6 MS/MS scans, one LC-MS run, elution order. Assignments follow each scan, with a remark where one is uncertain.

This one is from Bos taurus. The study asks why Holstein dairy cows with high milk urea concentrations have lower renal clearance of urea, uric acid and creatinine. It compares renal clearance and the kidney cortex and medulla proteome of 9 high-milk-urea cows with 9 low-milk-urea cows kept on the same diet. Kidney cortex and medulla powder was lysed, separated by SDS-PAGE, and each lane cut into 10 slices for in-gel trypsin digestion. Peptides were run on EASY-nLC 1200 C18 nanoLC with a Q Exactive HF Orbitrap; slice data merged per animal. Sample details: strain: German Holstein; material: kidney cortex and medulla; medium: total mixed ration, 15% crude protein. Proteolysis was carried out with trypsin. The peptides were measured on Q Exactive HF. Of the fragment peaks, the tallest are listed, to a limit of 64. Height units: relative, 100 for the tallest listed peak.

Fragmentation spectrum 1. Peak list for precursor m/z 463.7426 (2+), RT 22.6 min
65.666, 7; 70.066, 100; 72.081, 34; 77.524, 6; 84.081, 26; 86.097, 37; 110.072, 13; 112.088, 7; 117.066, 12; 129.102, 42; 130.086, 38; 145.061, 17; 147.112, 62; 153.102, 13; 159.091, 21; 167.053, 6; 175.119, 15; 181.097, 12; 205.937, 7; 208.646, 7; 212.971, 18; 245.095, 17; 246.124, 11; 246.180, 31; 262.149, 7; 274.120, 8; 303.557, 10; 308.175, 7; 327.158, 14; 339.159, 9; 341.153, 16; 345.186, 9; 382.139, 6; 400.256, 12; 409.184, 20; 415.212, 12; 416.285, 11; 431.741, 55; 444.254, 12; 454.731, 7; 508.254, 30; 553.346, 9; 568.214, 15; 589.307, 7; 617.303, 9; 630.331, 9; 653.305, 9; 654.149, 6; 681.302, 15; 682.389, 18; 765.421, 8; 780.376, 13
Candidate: PM[+15.9949]EHGIVK
Assignment confidence: 0.99
Other contenders: nothing close
Matched peaks: 70.066: immonium P | 72.081: immonium V | 84.081: immonium K-NH3 | 86.097: immonium L/I | 110.072: immonium H | 129.102: y1-H2O | 130.086: y1-NH3 | 147.112: y1 | 181.097: b2-CH4SO | 208.646: y4++ | 245.095: b2 | 246.180: y2 | 341.153: b6++ | 415.212: y7++ | 416.285: y4 | 431.741: parent-CH4SO++ | 454.731: parent-H2O++ | 553.346: y5 | 568.214: b5 | 617.303: b6-CH4SO | 653.305: a6 | 681.302: b6 | 682.389: y6 | 765.421: y7-CH4SO | 780.376: b7

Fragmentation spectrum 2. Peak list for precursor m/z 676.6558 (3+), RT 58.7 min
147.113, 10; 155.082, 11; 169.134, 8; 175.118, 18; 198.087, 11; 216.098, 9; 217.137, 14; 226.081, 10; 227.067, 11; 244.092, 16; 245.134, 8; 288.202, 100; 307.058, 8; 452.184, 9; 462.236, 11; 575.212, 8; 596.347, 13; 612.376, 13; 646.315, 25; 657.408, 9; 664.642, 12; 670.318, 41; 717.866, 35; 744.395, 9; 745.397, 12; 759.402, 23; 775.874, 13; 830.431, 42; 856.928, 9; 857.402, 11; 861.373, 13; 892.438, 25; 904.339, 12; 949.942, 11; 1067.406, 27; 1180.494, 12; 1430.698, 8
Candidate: QDAYDGRDYIALNEDLR picked at isotope +1
Assignment confidence: 0.50
Other contenders: QDAYDGRDYLALNEDLR picked at isotope +1 - 0.50
The I/L forms fit the peaks equally well.
Matched peaks under the best match: 175.118: y1 | 216.098: a2 | 226.081: b2-H2O | 227.067: b2-NH3 | 244.092: b2 | 288.202: y2 | 452.184: b8-H2O++ | 575.212: b5-H2O | 646.315: y5 | 670.318: parent-H2O+++ | 717.866: y12++ | 759.402: y6 | 830.431: y7 | 856.928: y14++ | 861.373: b15-H2O++ | 892.438: y15++ | 904.339: b8-NH3 | 949.942: y16++ | 1067.406: b9-NH3 | 1180.494: b10-NH3

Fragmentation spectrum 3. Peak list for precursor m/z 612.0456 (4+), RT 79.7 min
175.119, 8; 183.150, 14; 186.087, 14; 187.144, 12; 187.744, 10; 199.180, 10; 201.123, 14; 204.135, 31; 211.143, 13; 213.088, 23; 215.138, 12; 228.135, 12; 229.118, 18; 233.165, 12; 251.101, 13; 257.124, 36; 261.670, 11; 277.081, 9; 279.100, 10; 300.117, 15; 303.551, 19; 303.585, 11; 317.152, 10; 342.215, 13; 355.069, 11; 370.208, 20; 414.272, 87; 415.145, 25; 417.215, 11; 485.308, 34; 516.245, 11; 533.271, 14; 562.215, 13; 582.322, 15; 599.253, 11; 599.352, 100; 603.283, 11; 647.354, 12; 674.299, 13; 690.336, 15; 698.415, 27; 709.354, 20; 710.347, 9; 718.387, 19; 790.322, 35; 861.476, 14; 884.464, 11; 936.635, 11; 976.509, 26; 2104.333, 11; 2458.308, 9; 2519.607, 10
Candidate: AANLYSSSPDSDFLDYVNAPIGK picked at isotope +1
Assignment confidence: 0.90
Other contenders: nothing close
Matched peaks: 183.150: internal-PI-CO | 186.087: internal-AN | 201.123: internal-LD-CO | 204.135: y2 | 211.143: internal-PI | 213.088: internal-PD | 228.135: internal-NL | 229.118: internal-LD | 251.101: internal-YS | 257.124: b3 | 300.117: internal-SPD | 342.215: a4 | 370.208: b4 | 414.272: y4 | 415.145: internal-PDSD | 485.308: y5 | 516.245: b5-NH3 | 533.271: b5 | 562.215: internal-PDSDF | 582.322: y6-NH3 | 599.352: y6 | 603.283: b6-NH3 | 698.415: y7 | 861.476: y8 | 976.509: y9

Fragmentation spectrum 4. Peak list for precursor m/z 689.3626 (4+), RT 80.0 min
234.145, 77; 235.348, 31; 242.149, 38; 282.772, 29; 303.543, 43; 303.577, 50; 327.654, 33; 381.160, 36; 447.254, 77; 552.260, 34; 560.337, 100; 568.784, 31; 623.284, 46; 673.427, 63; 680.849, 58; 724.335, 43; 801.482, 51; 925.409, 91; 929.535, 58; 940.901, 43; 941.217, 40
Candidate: AGHQSAATSNLSGLSLQEAQQILNVSK picked at isotope +2
Assignment confidence: 0.90
Other contenders: nothing close
Matched peaks: 234.145: y2 | 242.149: internal-LQ | 447.254: y4 | 552.260: b6 | 560.337: y5 | 623.284: b7 | 673.427: y6 | 724.335: b8 | 801.482: y7 | 925.409: b10 | 929.535: y8

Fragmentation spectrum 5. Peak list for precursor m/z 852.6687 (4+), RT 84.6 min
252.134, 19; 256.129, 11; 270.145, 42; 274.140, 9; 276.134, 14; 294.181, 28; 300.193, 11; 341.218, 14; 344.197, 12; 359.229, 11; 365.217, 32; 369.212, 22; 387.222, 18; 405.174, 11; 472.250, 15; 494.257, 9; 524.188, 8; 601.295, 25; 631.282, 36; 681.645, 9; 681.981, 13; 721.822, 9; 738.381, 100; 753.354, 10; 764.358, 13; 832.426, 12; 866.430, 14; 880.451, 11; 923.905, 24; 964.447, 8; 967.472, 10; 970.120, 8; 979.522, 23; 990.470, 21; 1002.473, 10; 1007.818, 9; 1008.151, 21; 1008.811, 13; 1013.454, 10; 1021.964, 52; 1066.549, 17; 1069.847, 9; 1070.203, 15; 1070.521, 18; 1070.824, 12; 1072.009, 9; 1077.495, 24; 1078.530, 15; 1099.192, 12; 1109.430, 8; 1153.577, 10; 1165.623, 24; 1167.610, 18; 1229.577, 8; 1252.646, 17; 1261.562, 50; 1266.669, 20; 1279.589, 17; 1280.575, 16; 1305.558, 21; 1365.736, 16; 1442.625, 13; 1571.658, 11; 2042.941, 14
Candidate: LSSVLLNSHTDVVPVFQEYW[+15.9949]SHDPFEAFK
Assignment confidence: 0.75
Other contenders: nothing close
Matched peaks: 256.129: internal-SSV-H2O | 270.145: b3-H2O | 274.140: internal-SSV | 276.134: internal-FQ | 294.181: y2 | 300.193: internal-SVL | 341.218: internal-LLN | 344.197: internal-PVF | 359.229: a4 | 365.217: y3 | 369.212: b4-H2O | 387.222: b4 | 405.174: internal-FQE | 494.257: y4 | 601.295: internal-PVFQE | 631.282: y10-H2O++ | 681.645: y16+++ | 681.981: y16+++ 13C | 721.822: y11++ | 738.381: y6 | 764.358: internal-PVFQEY | 923.905: y14++ | 964.447: y15-H2O++ | 970.120: y24+++ | 990.470: y8 | 1007.818: y25+++ | 1008.151: y25+++ 13C | 1013.454: y16-NH3++ | 1021.964: y16++ | 1069.847: y27+++ | 1077.495: y9 | 1167.610: b11 | 1261.562: y10-H2O | 1266.669: b12 | 1365.736: b13 | 1442.625: y11 | 1571.658: y12 | 2042.941: y16

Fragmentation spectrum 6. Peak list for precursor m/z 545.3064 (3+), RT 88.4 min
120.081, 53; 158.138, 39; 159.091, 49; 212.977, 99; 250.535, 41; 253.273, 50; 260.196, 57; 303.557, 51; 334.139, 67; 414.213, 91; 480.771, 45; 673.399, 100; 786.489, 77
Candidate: FDAISAELLNWILK picked at isotope +1
Assignment confidence: 0.90
Other contenders: nothing close
Matched peaks: 120.081: immonium F | 159.091: immonium W | 260.196: y2 | 334.139: b3 | 414.213: internal-LNW | 673.399: y5 | 786.489: y6